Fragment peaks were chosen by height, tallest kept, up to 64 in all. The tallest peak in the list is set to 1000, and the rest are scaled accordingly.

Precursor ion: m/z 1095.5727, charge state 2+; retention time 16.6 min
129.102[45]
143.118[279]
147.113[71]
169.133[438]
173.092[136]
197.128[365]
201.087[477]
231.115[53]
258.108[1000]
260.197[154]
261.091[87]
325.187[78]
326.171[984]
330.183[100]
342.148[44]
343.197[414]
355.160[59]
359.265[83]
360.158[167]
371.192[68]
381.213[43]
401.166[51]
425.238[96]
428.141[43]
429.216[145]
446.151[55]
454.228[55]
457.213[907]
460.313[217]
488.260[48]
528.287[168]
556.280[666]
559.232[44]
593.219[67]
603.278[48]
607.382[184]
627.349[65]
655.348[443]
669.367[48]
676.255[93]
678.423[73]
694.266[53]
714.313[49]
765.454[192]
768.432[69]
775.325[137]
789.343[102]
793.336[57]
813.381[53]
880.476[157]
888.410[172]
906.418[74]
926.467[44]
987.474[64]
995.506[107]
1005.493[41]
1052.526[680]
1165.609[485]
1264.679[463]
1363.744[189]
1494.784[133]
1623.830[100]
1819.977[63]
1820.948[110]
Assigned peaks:
y1-H2O	129.102
y1	147.113
internal PV-CO	169.133
a2	173.092
internal PV	197.128
b2	201.087
internal MV	231.115
b3	258.108
y2	260.197
internal EM	261.091
internal PVE	326.171
internal MVV	330.183
internal VEM-H2O	342.148
a4	343.197
y3	359.265
internal VEM	360.158
b4	371.192
internal IGDD	401.166
internal PVEM	457.213
y4	460.313
internal PVEMV	556.280
y5	607.382
internal PVEMVV	655.348
y6	678.423
y7	765.454
y8	880.476
b9	926.467
y9	995.506
y10	1052.526
y11	1165.609
y12	1264.679
y13	1363.744
y14	1494.784
y15	1623.830
Interpretation: AEGIPVEMVVIGDDSAFTVLK
Match confidence: 99%
Competing matches: none found
Modified residues: none
Chemical formula: C98H160N22O32S
Mass error: +0.9 ppm
Share of listed intensity explained: 80%
Neutral mass: 2189.131 Da
Order taken from the database: A1-E2, P5-V6

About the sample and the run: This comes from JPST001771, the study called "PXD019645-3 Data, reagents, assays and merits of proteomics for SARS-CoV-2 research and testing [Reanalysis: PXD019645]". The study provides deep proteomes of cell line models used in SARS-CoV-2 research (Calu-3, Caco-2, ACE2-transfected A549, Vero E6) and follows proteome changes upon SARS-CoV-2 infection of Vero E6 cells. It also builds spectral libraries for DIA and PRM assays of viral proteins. The sample: material: cells. Protease used: trypsin. Mass spectrometer: Orbitrap Fusion Lumos.